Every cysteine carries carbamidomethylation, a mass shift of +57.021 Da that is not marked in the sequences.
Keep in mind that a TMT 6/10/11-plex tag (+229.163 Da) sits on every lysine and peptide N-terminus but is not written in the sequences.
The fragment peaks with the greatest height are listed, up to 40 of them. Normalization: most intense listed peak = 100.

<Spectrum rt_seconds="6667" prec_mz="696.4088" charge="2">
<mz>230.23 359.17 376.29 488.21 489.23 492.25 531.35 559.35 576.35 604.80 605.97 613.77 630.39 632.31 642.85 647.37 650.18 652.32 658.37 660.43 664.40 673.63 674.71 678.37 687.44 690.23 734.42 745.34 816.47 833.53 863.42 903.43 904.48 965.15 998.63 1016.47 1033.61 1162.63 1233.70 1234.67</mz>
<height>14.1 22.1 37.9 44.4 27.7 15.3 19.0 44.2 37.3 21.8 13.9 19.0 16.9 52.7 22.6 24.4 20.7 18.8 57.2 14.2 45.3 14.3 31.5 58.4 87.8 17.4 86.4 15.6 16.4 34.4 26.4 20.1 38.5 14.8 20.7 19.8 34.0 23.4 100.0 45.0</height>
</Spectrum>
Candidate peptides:
- EEAVSASLK (confidence 99%)
Modified residues: only the fixed ones
Backbone bonds with an ion: 8 of 8
Source protein: Lumican (Lum, P51886)
Taxon: Rattus norvegicus
Precursor neutral mass: 1390.803 Da
Order not fixed by the main ion series: none
Peak annotations:
359.17 → b(1)
376.29 → y(1)
488.21 → b(2)
531.35 → a(3)
559.35 → b(3)
576.35 → y(3)
630.39 → y(4)-NH3
647.37 → y(4)
658.37 → b(4)
687.44 → precursor-H2O 2+
734.42 → y(5)
745.34 → b(5)
816.47 → b(6) or y(6)-NH3
833.53 → y(6)
903.43 → b(7)
904.48 → y(7)
1016.47 → b(8)
1033.61 → y(8)

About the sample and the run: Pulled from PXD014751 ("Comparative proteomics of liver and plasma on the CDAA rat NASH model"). Sampled organism(s): Rattus norvegicus. The sample: strain: Han Wistar (RjHan:WI); time: 12 weeks on diet; diet: CDAA and CSAA animals mixed in one TMT plex. Digestion of the proteins employed trypsin. The mass spectrometer used was Orbitrap Fusion Lumos, with CID as the fragmentation method. Fragment masses are of low resolution, good to about 0.5 m/z.